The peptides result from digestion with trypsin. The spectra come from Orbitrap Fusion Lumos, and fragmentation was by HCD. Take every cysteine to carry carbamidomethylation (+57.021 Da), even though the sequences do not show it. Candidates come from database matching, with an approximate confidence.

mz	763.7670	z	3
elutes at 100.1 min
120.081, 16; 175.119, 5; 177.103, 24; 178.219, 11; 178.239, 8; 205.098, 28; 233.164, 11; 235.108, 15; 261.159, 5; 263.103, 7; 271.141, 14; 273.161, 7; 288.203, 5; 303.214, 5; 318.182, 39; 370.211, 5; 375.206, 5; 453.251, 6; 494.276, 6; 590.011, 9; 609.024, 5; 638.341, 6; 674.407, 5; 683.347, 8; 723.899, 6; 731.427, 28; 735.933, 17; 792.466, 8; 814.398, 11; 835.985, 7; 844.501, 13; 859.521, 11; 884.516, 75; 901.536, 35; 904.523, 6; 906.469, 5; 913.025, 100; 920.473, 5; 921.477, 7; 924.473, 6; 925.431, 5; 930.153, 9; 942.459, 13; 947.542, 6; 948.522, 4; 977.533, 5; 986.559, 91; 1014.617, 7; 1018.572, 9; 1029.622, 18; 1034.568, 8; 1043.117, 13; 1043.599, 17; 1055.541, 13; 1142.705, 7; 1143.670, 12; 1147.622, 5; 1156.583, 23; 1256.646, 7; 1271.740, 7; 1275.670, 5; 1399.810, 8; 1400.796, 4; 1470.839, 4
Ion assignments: 303.214: y2 +RK, 859.521: y7, 1029.622: y9 +GL, 1142.705: y10 +L, 1271.740: y11 +E, 1399.810: y12 +Q, 1470.839: y13 +A, 735.933: y13^2+, 792.466: y14^2+ +L, 835.985: y15^2+ +S, 884.516: y16^2+ +P, 913.025: y17^2+ +G, 986.559: y18^2+ +F, 1043.117: y19^2+ +L, 205.098: b2 +GF, 318.182: b3 +L, 904.523: y17-NH3^2+, 177.103: a2, 233.164: FL-CO internal, 261.159: FL internal, 120.081: immonium F
ID: GFLFGPSLAQELGLGCILIRK
Reliability: 99%
Could also be: -
Molecular formula: C106H173N27O27S | Calculated monoisotopic mass: 2288.2715 Da | Precursor error: +3.4 ppm | Intensity explained: 56% | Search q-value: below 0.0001 | Precursor neutral mass: 2288.279 Da